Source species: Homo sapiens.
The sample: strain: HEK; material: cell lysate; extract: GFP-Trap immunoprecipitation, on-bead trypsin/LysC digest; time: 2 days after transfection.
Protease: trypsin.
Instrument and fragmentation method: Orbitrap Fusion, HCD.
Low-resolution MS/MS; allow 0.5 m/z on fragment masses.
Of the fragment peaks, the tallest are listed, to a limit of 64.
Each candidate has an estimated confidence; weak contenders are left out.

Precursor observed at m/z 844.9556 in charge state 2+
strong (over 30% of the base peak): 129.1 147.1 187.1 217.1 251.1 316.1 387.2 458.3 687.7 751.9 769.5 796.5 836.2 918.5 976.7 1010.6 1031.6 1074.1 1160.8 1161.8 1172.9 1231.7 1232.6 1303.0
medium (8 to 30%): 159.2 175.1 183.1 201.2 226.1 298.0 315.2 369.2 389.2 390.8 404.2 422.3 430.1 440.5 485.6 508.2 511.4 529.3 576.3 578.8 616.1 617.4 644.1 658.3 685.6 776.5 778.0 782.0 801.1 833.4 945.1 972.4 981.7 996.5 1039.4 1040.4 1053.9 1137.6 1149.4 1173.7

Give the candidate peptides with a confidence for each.
SVEAAAELSAKDLKEK
Match confidence: 99%

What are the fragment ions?
129.1 y1-H2O | 918.5 y8 | 316.1 b3 | 187.1 b2 | 387.2 b4 | 687.7 y13++ | 1231.7 y11 | 147.1 y1 | 1303.0 y12 | 836.2 parent-H2O++ | 1160.8 y10 | 458.3 b5 | 751.9 y14++ | 1232.6 y11 isotope | 1031.6 y9 | 1172.9 b12 | 1161.8 y10 isotope | 658.3 b7 | 1040.4 b11-NH3 | 298.0 b3-H2O | 369.2 b4-H2O | 1173.7 b12 isotope | 159.2 a2 | 511.4 b6-H2O | 1039.4 b11-H2O | 404.2 y3 | 529.3 b6